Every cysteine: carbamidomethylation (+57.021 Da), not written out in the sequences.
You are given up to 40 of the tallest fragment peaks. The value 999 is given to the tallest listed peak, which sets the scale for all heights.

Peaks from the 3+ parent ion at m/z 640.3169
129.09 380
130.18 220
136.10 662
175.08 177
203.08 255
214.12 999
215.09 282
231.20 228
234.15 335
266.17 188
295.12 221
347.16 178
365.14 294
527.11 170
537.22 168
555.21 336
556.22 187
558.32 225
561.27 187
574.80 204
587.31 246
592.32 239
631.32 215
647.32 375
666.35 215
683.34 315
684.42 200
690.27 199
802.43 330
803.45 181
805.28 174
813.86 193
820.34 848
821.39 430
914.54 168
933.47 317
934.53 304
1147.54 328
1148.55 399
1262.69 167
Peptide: FM(ox)NSYITLIHQSAYSK (99%)
Share of listed intensity explained: 42% | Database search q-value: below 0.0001 | Species: Trichodesmium erythraeum | Neutral mass: 1917.929 Da | Order not shown by the fragments: F1-M2, N3-I6, T7-L8, S12-Y14, S15-K16
Assignments:
mz,ion
129.09,y1-H2O+
136.10,immonium Y
234.15,y2+
295.12,b2+
537.22,y5-H2O+
555.21,y5+
574.80,y10++
631.32,y11++ or a5+
666.35,y6-NH3+
683.34,y6+
820.34,y7+
821.39,y7+ isotope
933.47,y8+
1147.54,y10+

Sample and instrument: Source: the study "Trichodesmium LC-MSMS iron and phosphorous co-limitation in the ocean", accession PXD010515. Material from Trichodesmium erythraeum IMS101 was analysed. Conditions of this sample: strain: IMS101. Protease: trypsin. Acquisition instrument: Orbitrap Fusion. Fragment masses are of low resolution, good to about 0.5 m/z.